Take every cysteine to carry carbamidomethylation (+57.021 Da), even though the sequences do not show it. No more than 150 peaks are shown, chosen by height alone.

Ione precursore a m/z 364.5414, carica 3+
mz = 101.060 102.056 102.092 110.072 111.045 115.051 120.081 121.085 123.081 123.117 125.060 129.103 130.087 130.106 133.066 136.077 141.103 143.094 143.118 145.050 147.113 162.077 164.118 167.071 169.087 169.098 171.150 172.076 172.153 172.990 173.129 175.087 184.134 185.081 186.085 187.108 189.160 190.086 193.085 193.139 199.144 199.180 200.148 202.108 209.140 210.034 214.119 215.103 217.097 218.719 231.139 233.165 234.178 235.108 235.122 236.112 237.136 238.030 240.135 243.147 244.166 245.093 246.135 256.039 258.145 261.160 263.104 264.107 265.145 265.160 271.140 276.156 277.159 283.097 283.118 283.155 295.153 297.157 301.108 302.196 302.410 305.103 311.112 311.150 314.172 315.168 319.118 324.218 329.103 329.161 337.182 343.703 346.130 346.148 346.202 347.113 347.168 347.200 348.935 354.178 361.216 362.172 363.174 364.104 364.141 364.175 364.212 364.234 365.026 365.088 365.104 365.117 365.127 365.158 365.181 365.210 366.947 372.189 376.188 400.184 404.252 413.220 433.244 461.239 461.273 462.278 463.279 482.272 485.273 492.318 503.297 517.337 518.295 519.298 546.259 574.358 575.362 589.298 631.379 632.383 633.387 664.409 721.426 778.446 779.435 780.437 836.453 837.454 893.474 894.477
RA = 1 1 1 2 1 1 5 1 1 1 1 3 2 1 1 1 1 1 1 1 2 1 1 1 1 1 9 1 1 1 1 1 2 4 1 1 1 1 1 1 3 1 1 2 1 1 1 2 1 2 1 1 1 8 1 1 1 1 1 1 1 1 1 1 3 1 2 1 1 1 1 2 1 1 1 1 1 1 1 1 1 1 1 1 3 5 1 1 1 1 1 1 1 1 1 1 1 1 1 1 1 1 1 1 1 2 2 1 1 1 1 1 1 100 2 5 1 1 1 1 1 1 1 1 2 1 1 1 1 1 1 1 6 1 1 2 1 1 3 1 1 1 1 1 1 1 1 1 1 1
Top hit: VVDFLK[GG]EK - firm
Elemental formula: C50H82N12O15 | Calculated mass: 1090.6023 Da | Error: +0.1 ppm | Cleavages seen: 6 of 7 | Organism: Homo sapiens
What each peak is: 171.150 (a2), 518.295 (y3), 120.081 (immonium F), 314.172 (b3), 129.103 (y1-H2O), 631.379 (y4), 199.144 (b2), 258.145 (y2-H2O), 276.156 (y2), 130.087 (y1-NH3), 147.113 (y1), 519.298 (y3 isotope), 778.446 (y5), 433.244 (a4), 893.474 (y6), 172.153 (a2 isotope), 632.383 (y4 isotope), 362.172 (internal-VDF), 376.188 (internal-DFL), 894.477 (y6 isotope), 485.273 (internal-LK[GG]E), 503.297 (internal-FLK[GG]), 121.085 (immonium F isotope), 130.106 (y1-H2O isotope), 461.239 (b4), 277.159 (y2 isotope), 200.148 (b2 isotope), 102.056 (immonium E), 633.387 (y4 2nd isotope), 363.174 (internal-VDF isotope)

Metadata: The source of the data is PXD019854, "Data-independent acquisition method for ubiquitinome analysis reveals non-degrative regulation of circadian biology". The analysed material came from Homo sapiens. Proteins were subjected to digestion with trypsin. Spectra were acquired by HCD fragmentation; the instrument was Q Exactive.